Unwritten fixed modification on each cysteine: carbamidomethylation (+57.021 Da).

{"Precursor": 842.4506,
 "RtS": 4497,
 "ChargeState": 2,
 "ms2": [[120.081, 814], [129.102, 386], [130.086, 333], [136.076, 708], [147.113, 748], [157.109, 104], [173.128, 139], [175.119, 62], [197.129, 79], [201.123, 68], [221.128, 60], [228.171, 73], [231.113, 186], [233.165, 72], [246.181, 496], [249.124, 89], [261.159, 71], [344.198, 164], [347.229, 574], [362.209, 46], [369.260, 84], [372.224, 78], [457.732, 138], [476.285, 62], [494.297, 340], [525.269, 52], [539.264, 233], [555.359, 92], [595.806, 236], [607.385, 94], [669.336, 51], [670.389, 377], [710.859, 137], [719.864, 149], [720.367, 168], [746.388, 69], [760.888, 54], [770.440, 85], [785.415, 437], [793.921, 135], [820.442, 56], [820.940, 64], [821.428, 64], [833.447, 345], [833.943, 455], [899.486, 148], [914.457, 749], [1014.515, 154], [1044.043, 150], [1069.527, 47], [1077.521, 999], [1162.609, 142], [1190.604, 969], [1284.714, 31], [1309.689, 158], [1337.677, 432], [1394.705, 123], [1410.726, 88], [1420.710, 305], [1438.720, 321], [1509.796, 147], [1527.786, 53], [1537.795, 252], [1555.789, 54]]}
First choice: RVISVDDEYLFTVK - near certain, 99%
Mods: none; Elemental formula: C77H122N18O24; Calculated mass: 1682.8879 Da; Precursor mass error: -0.8 ppm; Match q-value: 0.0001; Measured neutral mass: 1682.887 Da; Residues the ladder does not order: V2-I3, S4-V5
Ion assignments: Imm-F 120.081 | y1-H2O 129.102 | y1-NH3 130.086 | Imm-Y 136.076 | y1 147.113 | internal IS-CO 173.128 | internal IS 201.123 | internal FT-CO 221.128 | y2-H2O 228.171 | internal FT-H2O 231.113 | internal LF-CO 233.165 | y2 246.181 | internal FT 249.124 | internal LF 261.159 | internal LFT-H2O 344.198 | y3 347.229 | internal LFT 362.209 | b3 369.260 | b8++ 457.732 | y4-H2O 476.285 | y4 494.297 | internal YLFT 525.269 | b9++ 539.264 | b5 555.359 | b10++ 595.806 | y5 607.385 | b11++ 669.336 | b6 670.389 | b12-H2O++ 710.859 | b12++ 719.864 | b12++ isotope 720.367 | b13-NH3++ 760.888 | y6 770.440 | b7 785.415 | precursor-H2O++ 833.447 | precursor-NH3++ 833.943 | y7 899.486 | b8 914.457 | y8 1014.515 | b9 1077.521 | a10 1162.609 | b10 1190.604 | b11 1337.677 | y12-H2O 1410.726 | b12-H2O 1420.710 | b12 1438.720 | a13 1509.796 | y13 1527.786 | b13 1537.795

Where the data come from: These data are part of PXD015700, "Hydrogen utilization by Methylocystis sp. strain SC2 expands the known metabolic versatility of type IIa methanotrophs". The biological source of the sample is Methylocystis hydrogenophila. Sample details: strain: SC2; material: cells. Protease used: trypsin. Instrument: Q Exactive.